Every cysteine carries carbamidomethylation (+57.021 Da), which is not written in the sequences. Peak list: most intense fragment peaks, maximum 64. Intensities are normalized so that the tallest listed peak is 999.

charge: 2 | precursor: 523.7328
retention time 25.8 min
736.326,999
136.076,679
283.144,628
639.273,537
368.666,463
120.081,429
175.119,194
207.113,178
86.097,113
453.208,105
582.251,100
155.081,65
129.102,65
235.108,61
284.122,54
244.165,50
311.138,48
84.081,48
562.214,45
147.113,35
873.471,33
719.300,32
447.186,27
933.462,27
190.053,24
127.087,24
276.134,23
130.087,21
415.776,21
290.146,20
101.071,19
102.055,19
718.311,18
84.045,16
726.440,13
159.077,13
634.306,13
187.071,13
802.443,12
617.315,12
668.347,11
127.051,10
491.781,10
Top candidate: FYPGEYDR, probability 0.99
Chemical formula: C49H63N11O15 | Theoretical neutral mass: 1045.4505 Da | Precursor mass error: +0.5 ppm | Backbone bonds with an ion: 6 of 7 | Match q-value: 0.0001 | From protein: Phosphoketolase (SMACR_08757, A0A8S8ZI24) | Precursor neutral mass: 1045.451 Da | Order taken from the database: F1-Y2
Peak annotations: 175.119 y1; 290.146 y2; 453.208 y3; 582.251 y4; 639.273 y5; 736.326 y6; 368.666 y6^2; 311.138 b2; 718.311 y6-H2O; 719.300 y6-NH3; 283.144 a2; 127.087 int PG-CO; 155.081 int PG; 159.077 int GE-CO; 187.071 int GE; 284.122 int PGE; 447.186 int YPGE; 562.214 int PGEYD; 84.045 imm E-H2O; 102.055 imm E; 120.081 imm F; 136.076 imm Y

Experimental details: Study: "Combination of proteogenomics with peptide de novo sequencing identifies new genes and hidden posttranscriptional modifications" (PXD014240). The biological source of the sample is Sordaria macrospora. The proteins underwent trypsin digestion.